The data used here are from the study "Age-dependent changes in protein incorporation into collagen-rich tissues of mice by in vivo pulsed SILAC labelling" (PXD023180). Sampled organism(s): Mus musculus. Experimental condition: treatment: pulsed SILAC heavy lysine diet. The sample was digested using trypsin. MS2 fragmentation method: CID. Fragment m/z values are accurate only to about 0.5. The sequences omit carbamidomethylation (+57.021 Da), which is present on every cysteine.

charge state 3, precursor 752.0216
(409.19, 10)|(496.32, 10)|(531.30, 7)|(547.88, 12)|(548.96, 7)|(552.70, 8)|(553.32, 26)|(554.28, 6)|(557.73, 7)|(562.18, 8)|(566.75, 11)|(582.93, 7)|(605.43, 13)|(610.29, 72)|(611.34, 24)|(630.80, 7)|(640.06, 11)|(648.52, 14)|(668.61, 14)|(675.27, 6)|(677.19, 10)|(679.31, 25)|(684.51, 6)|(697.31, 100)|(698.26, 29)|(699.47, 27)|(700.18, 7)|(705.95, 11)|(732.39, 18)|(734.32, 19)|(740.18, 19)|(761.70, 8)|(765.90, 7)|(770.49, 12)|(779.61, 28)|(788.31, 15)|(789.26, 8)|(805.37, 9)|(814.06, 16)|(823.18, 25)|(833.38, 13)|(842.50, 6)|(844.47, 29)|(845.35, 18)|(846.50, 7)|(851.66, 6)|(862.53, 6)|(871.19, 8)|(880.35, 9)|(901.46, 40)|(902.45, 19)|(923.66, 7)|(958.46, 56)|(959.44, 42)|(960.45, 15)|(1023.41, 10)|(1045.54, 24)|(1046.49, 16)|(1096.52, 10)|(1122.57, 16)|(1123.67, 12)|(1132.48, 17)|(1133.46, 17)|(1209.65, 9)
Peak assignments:
* 409.19 = y3 +FSR
* 496.32 = y4 +S
* 553.32 = y5 +G
* 610.29 = y6 +G
* 697.31 = y7 +S
* 844.47 = y8 +F
* 901.46 = y9 +G
* 958.46 = y10 +G
* 1045.54 = y11 +S
* 1132.48 = y12 +S
* 566.75 = y12²⁺
* 648.52 = y13²⁺ +Y
* 862.53 = y19²⁺
* 531.30 = b5
* 675.27 = b7 +GS
* 1122.57 = b12
* 1209.65 = b13 +S
* 605.43 = b13²⁺
* 705.95 = b16²⁺ +SGG
* 779.61 = b17²⁺ +F
* 823.18 = b18²⁺ +S
* 851.66 = b19²⁺ +G
* 923.66 = b21²⁺ +GS
* 679.31 = y7-H2O
* 557.73 = y12-H2O²⁺
* 814.06 = b18-H2O²⁺
* 842.50 = b19-H2O²⁺
* 677.19 = b15²⁺ or y14²⁺
* 770.49 = b17-H2O²⁺ or b8-H2O
* 554.28 = y5 M+1
* 611.34 = y6 M+1
* 698.26 = y7 M+1
* 845.35 = y8 M+1
* 1046.49 = y11 M+1
* 1123.67 = b12 M+1
Proposed peptides:
  VSSTRGSLGGGYSSGGFSGGSFSR - 99%
PTMs: none; Explained intensity: 66%; From protein: Keratin, type I cytoskeletal 10 (Krt10, P02535); Protein's organism: Mus musculus; Precursor neutral mass: 2253.043 Da